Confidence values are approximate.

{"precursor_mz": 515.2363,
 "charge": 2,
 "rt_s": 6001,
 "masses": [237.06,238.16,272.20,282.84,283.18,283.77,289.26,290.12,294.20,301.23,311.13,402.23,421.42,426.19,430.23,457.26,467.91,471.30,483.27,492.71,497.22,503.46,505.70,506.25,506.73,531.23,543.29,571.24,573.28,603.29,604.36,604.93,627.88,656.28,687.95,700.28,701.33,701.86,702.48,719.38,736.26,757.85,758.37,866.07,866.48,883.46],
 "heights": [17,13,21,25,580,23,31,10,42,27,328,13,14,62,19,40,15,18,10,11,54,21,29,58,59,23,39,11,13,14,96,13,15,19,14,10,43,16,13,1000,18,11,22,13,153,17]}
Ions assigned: y2 (294.20), y3 (457.26), y4 (604.36), y5 (719.38), y6 (866.48), b2 (311.13), b3 (426.19), y5-H2O (701.33), a2 (283.18), prec-H2O 2+ (506.25)
ID: YFDFYFK 99%
Chemical formula: C55H64N8O12 | Precursor mass error: -6.1 ppm | Share of listed intensity explained: 77% | Bond coverage: 5 of 6 | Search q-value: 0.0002 | Taxon: Prymnesium parvum | Stretches of unproven order: F6-K7

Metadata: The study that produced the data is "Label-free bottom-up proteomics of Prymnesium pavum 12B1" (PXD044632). Derived from Prymnesium parvum. Conditions of this sample: strain: 12B1; material: lyophilized cell pellet; extract: tryptic peptides (urea/SDS lysate). The proteins underwent trypsin digestion. Which instrument and fragmentation? Orbitrap Fusion and CID. Fragment tolerance: 0.5 m/z.